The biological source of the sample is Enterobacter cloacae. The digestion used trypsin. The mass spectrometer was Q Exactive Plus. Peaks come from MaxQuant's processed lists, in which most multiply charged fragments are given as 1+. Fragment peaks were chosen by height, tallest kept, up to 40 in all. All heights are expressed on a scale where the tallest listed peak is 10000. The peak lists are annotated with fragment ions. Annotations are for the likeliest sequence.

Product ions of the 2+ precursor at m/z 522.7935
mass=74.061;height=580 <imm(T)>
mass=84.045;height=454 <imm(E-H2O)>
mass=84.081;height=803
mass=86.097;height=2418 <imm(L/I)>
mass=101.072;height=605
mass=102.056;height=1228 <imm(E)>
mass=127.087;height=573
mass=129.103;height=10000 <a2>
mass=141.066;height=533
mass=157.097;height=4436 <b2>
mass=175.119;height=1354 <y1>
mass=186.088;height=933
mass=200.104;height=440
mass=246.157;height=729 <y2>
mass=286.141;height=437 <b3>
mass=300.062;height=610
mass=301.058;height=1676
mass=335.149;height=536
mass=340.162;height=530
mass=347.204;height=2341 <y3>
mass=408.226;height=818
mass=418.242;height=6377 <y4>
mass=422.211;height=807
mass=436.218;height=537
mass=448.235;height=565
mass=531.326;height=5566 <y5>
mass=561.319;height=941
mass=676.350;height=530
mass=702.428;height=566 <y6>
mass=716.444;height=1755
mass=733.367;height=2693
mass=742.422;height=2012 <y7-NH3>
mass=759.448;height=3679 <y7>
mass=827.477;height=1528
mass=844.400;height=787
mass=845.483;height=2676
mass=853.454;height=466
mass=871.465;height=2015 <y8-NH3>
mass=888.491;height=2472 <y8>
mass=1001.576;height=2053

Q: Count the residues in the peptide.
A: 10 residues in total.

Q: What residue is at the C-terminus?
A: It is arginine (R).

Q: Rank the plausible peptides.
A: GVEGK(carb)IATAR
Assignment confidence: 90%
Alternative assignments: none

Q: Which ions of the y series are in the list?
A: y1, y2, y3, y4, y5, y6, y7 and y8.

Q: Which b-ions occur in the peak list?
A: b2 and b3.

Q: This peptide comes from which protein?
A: CTP synthase (pyrG, A0A155Z004), residues 357 to 366; the same sequence is also encoded elsewhere (other genes: 1).

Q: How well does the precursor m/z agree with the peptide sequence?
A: theoretical_mz=522.7935; error=+0.1 ppm.